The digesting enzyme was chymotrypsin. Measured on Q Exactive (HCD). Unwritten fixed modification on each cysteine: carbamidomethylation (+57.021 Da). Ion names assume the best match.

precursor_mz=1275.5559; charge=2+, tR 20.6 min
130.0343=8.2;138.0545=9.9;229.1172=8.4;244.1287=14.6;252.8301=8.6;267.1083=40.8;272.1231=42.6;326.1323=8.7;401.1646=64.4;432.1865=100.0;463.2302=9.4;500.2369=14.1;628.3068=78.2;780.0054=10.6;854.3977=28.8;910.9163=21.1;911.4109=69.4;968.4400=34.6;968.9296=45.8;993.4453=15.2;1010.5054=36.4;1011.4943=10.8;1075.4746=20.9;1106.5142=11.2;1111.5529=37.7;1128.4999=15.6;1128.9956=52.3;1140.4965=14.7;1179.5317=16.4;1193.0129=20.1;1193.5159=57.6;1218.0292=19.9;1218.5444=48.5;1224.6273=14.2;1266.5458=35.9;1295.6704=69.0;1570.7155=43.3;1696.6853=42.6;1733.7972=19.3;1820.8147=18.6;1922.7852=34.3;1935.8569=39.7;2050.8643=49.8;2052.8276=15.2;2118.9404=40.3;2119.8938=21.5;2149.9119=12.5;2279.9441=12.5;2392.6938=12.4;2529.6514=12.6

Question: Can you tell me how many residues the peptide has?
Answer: A total of 22 residues.

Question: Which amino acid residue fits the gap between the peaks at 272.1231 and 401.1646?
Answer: With a residue mass of 129.0426, glutamate (E) matches the gap of 129.0415.

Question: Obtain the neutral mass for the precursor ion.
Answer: The neutral mass is 2549.097 Da, from (m/z − 1.00728) × 2.

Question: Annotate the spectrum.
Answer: 432.1865: y3; 628.3068: y5; 854.3977: y7; 1010.5054: y8; 1111.5529: y9; 1224.6273: y10; 1295.6704: y11; 1570.7155: y13; 1733.7972: y14; 1820.8147: y15; 910.9163: y15^2; 1935.8569: y16; 968.4400: y16^2; 2050.8643: y17; 2149.9119: y18; 1075.4746: y18^2; 1218.0292: y21^2; 272.1231: b3; 401.1646: b4; 500.2369: b5; 1696.6853: b15; 1922.7852: b17; 2118.9404: b19; 1128.4999: b20^2; 1193.0129: b21^2; 244.1287: a3; 1266.5458: p-18^2; 229.1172: internal VE; 267.1083: internal HE; 463.2302: internal EPVH

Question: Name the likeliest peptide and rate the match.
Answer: {"DGVEVDDSYCDALTRPEPVHEF": "firm, 99%"}

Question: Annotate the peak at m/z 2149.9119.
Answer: The peak at m/z 2149.9119 belongs to y18, i.e. the last 18 residues (VDDSYCDALTRPEPVHEF), charge 1+.

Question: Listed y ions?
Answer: y3, y5, y7, y8, y9, y10, y11, y13, y14, y15, y16, y17, y18 and y21.

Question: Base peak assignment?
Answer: The m/z 432.1865 peak is y3, meaning the last 3 residues (HEF), charge 1+.

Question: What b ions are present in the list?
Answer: b3, b4, b5, b15, b17, b19, b20 and b21.